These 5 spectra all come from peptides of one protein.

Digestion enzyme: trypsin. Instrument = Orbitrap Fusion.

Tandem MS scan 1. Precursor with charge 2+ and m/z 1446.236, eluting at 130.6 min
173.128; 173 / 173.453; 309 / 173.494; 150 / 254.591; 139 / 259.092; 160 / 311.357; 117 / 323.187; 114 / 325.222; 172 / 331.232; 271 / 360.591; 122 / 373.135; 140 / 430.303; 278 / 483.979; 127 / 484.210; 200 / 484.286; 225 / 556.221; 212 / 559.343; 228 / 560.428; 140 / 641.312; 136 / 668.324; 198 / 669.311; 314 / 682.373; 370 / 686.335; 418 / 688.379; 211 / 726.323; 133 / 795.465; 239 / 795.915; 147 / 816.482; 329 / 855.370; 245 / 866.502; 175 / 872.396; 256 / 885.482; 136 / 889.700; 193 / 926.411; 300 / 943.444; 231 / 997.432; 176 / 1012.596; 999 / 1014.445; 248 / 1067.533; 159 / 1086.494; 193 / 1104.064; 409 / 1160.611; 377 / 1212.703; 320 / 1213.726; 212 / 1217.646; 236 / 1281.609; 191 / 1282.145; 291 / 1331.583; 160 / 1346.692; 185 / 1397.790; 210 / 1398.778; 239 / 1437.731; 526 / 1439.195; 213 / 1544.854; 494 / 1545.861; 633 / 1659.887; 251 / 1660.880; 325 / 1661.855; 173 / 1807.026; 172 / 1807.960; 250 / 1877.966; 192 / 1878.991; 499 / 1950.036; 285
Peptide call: SLEENLGEAAAFDFGQSLPVKEEVLAK - firm
What each peak is:
173.13 a2
259.09 internal-EE
325.22 internal-PVK
331.23 y3
373.14 internal-EEN
430.30 y4
556.22 b5-NH3
559.34 y5
668.32 b6-H2O
669.31 b6-NH3
682.37 internal-PVKEEV
686.34 b6
688.38 y6
726.32 b7-NH3
816.48 y7
855.37 b8-NH3
872.40 b8
926.41 b9-NH3
943.44 b9
997.43 b10-NH3
1012.60 y9
1212.70 y11
1397.79 y13
1437.73 parent-NH3(2+)
1544.85 y14
1545.86 y14 iso1
1659.89 y15
1660.88 y15 iso1
1877.97 y17

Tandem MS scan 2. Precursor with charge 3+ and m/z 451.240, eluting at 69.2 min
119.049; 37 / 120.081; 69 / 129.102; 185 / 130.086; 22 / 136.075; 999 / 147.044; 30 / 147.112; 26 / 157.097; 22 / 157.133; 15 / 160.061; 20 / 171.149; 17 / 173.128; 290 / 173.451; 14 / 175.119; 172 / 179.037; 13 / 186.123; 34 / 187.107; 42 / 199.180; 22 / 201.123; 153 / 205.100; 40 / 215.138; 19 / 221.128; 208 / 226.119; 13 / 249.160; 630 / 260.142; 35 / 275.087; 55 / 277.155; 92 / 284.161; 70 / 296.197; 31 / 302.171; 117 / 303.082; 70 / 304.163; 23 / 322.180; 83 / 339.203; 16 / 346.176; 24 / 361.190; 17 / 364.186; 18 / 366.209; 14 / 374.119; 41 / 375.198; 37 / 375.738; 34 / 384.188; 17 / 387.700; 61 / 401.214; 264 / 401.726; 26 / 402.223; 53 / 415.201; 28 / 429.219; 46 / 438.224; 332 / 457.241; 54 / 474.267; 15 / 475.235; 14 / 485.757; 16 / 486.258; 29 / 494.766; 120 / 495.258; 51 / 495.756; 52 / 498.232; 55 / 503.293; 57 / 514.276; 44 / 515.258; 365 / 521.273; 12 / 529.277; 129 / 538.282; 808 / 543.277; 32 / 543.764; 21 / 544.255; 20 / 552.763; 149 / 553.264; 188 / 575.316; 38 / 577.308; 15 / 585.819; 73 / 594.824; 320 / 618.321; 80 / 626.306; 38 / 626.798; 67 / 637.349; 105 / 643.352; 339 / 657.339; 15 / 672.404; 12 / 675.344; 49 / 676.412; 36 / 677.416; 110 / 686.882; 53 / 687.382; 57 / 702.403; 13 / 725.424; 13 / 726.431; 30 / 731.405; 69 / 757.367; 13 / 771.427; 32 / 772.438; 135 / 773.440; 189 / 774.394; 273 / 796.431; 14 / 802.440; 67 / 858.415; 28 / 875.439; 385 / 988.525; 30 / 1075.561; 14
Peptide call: YLSLTMKNPER - firm
What each peak is:
136.08 imm(Y)
173.13 internal-LS-CO
175.12 y1
201.12 internal-LS
215.14 internal-LT
249.16 a2
260.14 internal-MK
277.16 b2
284.16 internal-SLT-H2O
302.17 internal-SLT
304.16 y2
322.18 y5(2+)
346.18 b3-H2O
361.19 internal-TMK
364.19 b3
384.19 y3-NH3
387.70 y6(2+)
401.21 y3
429.22 y7-H2O(2+)
438.22 y7(2+)
475.24 internal-TMKN
485.76 y8-H2O(2+)
494.77 y8(2+)
498.23 y4-NH3
515.26 y4
529.28 y9-H2O(2+)
538.28 y9(2+)
585.82 y10-H2O(2+)
594.82 y10(2+)
643.35 y5
757.37 y6-NH3
774.39 y6
858.42 y7-NH3
875.44 y7
988.53 y8
1075.56 y9

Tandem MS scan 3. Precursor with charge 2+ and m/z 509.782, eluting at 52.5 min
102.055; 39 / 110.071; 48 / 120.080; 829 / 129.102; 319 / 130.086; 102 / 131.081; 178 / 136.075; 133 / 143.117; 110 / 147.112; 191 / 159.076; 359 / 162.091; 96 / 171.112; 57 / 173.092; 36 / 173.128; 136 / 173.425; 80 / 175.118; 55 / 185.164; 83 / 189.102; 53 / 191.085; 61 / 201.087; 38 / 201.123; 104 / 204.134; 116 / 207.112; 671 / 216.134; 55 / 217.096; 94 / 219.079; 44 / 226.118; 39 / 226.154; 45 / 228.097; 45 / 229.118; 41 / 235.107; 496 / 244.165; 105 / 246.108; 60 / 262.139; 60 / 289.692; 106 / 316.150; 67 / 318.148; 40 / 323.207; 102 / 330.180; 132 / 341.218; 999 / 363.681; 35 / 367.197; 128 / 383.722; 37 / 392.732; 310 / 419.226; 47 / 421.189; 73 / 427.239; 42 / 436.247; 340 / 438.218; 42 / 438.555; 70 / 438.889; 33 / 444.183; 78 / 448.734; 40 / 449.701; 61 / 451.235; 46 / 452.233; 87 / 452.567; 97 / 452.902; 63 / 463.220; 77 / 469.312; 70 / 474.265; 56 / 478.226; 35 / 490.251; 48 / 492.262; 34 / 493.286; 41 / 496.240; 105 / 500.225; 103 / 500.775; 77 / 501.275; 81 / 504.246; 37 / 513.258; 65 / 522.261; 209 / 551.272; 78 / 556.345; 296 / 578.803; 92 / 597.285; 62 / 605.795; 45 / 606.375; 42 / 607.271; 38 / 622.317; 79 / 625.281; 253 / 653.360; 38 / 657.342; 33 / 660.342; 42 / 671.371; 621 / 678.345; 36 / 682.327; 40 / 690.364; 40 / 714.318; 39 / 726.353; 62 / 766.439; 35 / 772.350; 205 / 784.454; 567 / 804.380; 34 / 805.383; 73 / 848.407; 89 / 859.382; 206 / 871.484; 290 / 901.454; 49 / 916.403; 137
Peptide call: FSLDSKPPK - firm
What each peak is:
120.08 imm(F)
129.10 y1-H2O
130.09 y1-NH3
147.11 y1
173.13 internal-SL-CO
201.12 internal-SL
207.11 a2
216.13 internal-SK
217.10 b2-H2O
226.15 y2-H2O
229.12 internal-LD
235.11 b2
244.17 y2
316.15 internal-SLD
323.21 y3-H2O
330.18 b3-H2O
341.22 y3
383.72 y7-H2O(2+)
392.73 y7(2+)
427.24 y8-H2O(2+)
436.25 y8(2+)
463.22 b4
469.31 y4
500.78 parent-H2O(2+)
501.28 parent-H2O(2+) iso1
556.35 y5
653.36 y6-H2O
671.37 y6
678.35 b6
766.44 y7-H2O
784.45 y7
871.48 y8
Likely also present: TGSFEEYGK [z=2] - b2 159.08, y2 204.13, b3 246.11, y3 367.20, y4 496.24, y5 625.28, y6 772.35, y7 859.38, y8 916.40

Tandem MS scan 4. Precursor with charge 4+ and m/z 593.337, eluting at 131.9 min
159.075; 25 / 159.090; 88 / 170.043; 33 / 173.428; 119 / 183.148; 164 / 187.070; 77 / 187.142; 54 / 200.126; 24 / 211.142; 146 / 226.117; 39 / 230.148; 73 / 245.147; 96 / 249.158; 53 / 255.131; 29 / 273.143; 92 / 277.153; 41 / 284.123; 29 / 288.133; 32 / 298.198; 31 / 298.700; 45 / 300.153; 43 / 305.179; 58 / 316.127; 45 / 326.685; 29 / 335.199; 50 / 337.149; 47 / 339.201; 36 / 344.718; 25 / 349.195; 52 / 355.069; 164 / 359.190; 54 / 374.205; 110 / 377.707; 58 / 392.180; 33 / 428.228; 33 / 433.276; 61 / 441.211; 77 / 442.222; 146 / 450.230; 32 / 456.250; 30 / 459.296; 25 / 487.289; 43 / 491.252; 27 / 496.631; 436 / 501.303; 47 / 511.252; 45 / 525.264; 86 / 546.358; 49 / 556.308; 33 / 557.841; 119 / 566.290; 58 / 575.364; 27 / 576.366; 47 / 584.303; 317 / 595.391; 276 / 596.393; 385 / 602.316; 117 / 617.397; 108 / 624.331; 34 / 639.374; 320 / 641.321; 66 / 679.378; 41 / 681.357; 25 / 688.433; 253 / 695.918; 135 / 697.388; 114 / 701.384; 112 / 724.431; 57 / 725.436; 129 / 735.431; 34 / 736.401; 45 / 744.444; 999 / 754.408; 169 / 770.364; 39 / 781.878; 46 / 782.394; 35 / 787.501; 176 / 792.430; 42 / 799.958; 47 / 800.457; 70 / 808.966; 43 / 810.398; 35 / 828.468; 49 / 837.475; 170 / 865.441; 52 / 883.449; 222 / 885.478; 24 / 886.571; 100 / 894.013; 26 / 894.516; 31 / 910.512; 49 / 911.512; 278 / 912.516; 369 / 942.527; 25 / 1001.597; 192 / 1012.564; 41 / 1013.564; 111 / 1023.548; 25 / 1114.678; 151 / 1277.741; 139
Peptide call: TKEPGALGEPLYLDVVAALKGTK - firm
What each peak is:
159.08 internal-GT
183.15 internal-PL-CO
187.07 internal-GE
211.14 internal-PL
226.12 internal-PGA
230.15 b2
249.16 internal-LY-CO
277.15 internal-LY
284.12 internal-EPG
300.15 internal-LGE
305.18 y3
339.20 internal-PGAL
344.72 y7(2+)
349.20 b7(2+)
359.19 b3
374.21 internal-PLY
377.71 b8(2+)
392.18 internal-YLD
433.28 y4
456.25 b4
487.29 internal-PLYL
491.25 internal-YLDV
496.63 y14(3+)
501.30 y10(2+)
525.26 internal-PGALGE
546.36 y5
556.31 a6
557.84 y11(2+)
566.29 b6-H2O
584.30 b6
602.32 internal-PLYLD
617.40 y6
639.37 y12(2+)
679.38 b7-H2O
688.43 y7
695.92 y13(2+)
697.39 b7
701.38 internal-PLYLDV
735.43 y14-H2O(2+)
736.40 b8-H2O
744.44 y14(2+)
754.41 b8
787.50 y8
799.96 y15-H2O(2+)
800.46 y15-NH3(2+)
808.97 y15(2+)
828.47 y16-H2O(2+)
837.48 y16(2+)
865.44 b9-H2O
883.45 b9
886.57 y9
894.01 y17(2+)
894.52 y17(2+) iso1
1001.60 y10
1114.68 y11
1277.74 y12

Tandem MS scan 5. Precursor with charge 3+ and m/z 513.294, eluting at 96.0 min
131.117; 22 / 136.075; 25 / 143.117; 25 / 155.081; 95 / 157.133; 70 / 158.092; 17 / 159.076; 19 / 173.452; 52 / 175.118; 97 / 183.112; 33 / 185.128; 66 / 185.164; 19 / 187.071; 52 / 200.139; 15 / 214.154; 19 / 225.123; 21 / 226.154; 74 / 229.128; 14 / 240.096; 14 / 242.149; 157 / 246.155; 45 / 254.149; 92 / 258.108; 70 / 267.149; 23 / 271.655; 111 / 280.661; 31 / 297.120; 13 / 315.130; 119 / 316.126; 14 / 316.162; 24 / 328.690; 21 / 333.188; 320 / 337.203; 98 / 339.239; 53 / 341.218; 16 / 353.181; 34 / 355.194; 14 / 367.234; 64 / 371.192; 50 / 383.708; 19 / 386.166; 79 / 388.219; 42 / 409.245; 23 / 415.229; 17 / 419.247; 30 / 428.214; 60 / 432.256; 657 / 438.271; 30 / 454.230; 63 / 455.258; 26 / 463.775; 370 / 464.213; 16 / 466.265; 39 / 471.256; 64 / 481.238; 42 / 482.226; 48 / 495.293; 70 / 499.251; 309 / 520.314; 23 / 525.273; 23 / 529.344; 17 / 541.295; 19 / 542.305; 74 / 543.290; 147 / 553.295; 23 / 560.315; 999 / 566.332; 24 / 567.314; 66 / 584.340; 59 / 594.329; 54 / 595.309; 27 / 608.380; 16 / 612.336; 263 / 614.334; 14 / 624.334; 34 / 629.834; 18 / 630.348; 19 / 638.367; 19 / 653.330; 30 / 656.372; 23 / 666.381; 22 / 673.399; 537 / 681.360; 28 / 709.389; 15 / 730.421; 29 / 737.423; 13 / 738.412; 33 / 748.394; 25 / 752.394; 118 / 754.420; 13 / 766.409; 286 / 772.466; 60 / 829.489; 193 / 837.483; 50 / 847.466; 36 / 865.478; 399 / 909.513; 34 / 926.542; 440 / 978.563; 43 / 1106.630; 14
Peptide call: IAGEQLPGVIQVSAR - firm
What each peak is:
155.08 internal-PG
157.13 a2
158.09 y1-NH3
159.08 internal-SA
175.12 y1
185.13 b2
187.07 internal-GE
214.15 a3
229.13 y2-NH3
240.10 internal-EQ-H2O
242.15 b3
246.16 y2
254.15 internal-PGV
258.11 internal-EQ
271.66 y5-H2O(2+)
280.66 y5(2+)
297.12 internal-GEQ-H2O
315.13 internal-GEQ
316.16 y3-NH3
328.69 y6-NH3(2+)
333.19 y3
337.20 y6(2+)
341.22 internal-VIQ
353.18 b4-H2O
367.23 internal-LPGV
371.19 b4
386.17 internal-AGEQ
415.23 y4-NH3
428.21 internal-GEQL
432.26 y4
455.26 y9-NH3(2+)
463.78 y9(2+)
471.26 a5
481.24 b5-H2O
482.23 b5-NH3
495.29 internal-PGVIQ
499.25 b5
520.31 y10(2+)
542.31 y5-H2O
543.29 y5-NH3
560.32 y5
584.34 y11(2+)
594.33 b6-H2O
595.31 b6-NH3
612.34 b6
656.37 y6-NH3
673.40 y6
709.39 b7
738.41 a8
748.39 b8-H2O
766.41 b8
772.47 y7
829.49 y8
837.48 a9
847.47 b9-H2O
865.48 b9
909.51 y9-NH3
926.54 y9
978.56 b10
1106.63 b11

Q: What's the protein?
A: Pyruvate:ferredoxin oxidoreductase (nifJ, A0A3E2VL12, Enterocloster citroniae).

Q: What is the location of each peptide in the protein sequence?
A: IAGEQLPGVIQVSAR (100-114), TKEPGALGEPLYLDVVAALKGTK (330-352), SLEENLGEAAAFDFGQSLPVKEEVLAK (771-797), FSLDSKPPK (1117-1125), YLSLTMKNPER (1139-1149).

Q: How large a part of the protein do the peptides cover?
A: They account for 85 of the protein's 1178 residues (7%).